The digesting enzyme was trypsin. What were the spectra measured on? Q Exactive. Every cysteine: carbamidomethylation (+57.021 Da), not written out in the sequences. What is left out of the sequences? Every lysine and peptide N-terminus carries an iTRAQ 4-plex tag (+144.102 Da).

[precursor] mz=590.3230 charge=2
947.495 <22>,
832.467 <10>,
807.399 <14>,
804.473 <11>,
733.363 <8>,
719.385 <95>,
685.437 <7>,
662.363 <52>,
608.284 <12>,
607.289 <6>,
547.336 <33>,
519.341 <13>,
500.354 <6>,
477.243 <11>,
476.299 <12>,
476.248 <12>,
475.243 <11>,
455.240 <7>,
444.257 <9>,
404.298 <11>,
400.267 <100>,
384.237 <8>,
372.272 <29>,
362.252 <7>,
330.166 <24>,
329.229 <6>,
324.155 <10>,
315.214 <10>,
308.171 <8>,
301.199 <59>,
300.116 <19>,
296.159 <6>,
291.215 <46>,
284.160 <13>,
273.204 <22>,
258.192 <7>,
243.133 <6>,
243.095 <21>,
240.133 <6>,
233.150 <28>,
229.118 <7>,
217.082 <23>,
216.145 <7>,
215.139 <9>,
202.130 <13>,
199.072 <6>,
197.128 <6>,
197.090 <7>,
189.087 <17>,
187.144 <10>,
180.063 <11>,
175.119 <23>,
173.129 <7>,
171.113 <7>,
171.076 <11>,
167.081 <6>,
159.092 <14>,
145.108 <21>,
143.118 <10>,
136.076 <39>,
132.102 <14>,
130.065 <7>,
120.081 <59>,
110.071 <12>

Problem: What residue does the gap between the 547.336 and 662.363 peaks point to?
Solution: Subtraction gives 115.027, which matches the residue mass of aspartate (D) (115.027).

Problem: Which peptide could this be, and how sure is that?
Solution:
1. GVVFDGLDTL | 0.99

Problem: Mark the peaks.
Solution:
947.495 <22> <b8>,
832.467 <10> <b7>,
807.399 <14> <?>,
804.473 <11> <a7>,
733.363 <8> <?>,
719.385 <95> <b6>,
685.437 <7> <?>,
662.363 <52> <b5>,
608.284 <12> <?>,
607.289 <6> <?>,
547.336 <33> <b4>,
519.341 <13> <a4>,
500.354 <6> <?>,
477.243 <11> <?>,
476.299 <12> <?>,
476.248 <12> <?>,
475.243 <11> <?>,
455.240 <7> <?>,
444.257 <9> <?>,
404.298 <11> <?>,
400.267 <100> <b3>,
384.237 <8> <?>,
372.272 <29> <a3>,
362.252 <7> <?>,
330.166 <24> <y3-H2O>,
329.229 <6> <?>,
324.155 <10> <?>,
315.214 <10> <?>,
308.171 <8> <?>,
301.199 <59> <b2>,
300.116 <19> <?>,
296.159 <6> <?>,
291.215 <46> <?>,
284.160 <13> <?>,
273.204 <22> <a2>,
258.192 <7> <?>,
243.133 <6> <?>,
243.095 <21> <?>,
240.133 <6> <?>,
233.150 <28> <y2>,
229.118 <7> <int. LD>,
217.082 <23> <int. DT>,
216.145 <7> <?>,
215.139 <9> <y2-H2O>,
202.130 <13> <b1>,
199.072 <6> <int. DT-H2O>,
197.128 <6> <?>,
197.090 <7> <?>,
189.087 <17> <int. DT-CO>,
187.144 <10> <?>,
180.063 <11> <?>,
175.119 <23> <?>,
173.129 <7> <?>,
171.113 <7> <int. GL>,
171.076 <11> <?>,
167.081 <6> <?>,
159.092 <14> <?>,
145.108 <21> <tag ion>,
143.118 <10> <int. GL-CO>,
136.076 <39> <?>,
132.102 <14> <y1>,
130.065 <7> <?>,
120.081 <59> <imm(F)>,
110.071 <12> <?>

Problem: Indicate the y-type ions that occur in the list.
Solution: y1 and y2.

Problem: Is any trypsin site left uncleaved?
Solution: No site was missed.

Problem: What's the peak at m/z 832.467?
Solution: The peak at m/z 832.467 is b7: the first 7 residues (GVVFDGL), charge 1+.

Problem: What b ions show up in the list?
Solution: b1, b2, b3, b4, b5, b6, b7 and b8.